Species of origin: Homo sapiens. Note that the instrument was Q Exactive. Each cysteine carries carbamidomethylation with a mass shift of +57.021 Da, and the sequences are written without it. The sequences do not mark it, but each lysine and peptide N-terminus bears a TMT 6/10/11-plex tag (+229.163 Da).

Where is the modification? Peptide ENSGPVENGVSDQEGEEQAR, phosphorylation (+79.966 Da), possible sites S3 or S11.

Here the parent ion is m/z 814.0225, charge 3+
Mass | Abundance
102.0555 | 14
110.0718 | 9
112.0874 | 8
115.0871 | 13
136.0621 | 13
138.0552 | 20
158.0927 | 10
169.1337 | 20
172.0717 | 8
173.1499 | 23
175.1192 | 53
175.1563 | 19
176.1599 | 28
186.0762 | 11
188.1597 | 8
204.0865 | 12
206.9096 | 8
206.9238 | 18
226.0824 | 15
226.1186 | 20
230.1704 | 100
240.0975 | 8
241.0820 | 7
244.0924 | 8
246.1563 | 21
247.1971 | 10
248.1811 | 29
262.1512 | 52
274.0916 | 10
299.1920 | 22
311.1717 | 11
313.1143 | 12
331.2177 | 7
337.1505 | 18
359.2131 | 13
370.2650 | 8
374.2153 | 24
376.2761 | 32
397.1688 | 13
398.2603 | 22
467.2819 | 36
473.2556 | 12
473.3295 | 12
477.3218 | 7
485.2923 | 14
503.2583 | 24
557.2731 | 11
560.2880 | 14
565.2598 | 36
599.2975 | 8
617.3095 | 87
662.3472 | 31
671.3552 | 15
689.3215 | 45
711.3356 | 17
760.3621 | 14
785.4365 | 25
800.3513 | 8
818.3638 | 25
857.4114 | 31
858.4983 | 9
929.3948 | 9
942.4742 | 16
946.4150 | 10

The modification is on S11: ENSGPVENGVS(+79.97)DQEGEEQAR. Localization to S11 is in line with b3 at 560.2880, b4 at 617.3095 and b7 at 942.4742; localization to S3 is not.

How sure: 0.99
Peak identities:
| m/z | ion |
|---|---|
| 102.0555 | imm. E |
| 112.0874 | imm. R-17 |
| 158.0927 | y1-17 |
| 175.1192 | y1 |
| 230.1704 | tag ion |
| 246.1563 | y2 |
| 331.2177 | a1 |
| 359.2131 | b1 |
| 374.2153 | y3 |
| 473.2556 | b2 |
| 503.2583 | y4 |
| 560.2880 | b3 |
| 599.2975 | b4-18 |
| 617.3095 | b4 |
| 689.3215 | y6 |
| 800.3513 | y7-18 |
| 818.3638 | y7 |
| 929.3948 | y8-17 |
| 942.4742 | b7 |
| 946.4150 | y8 |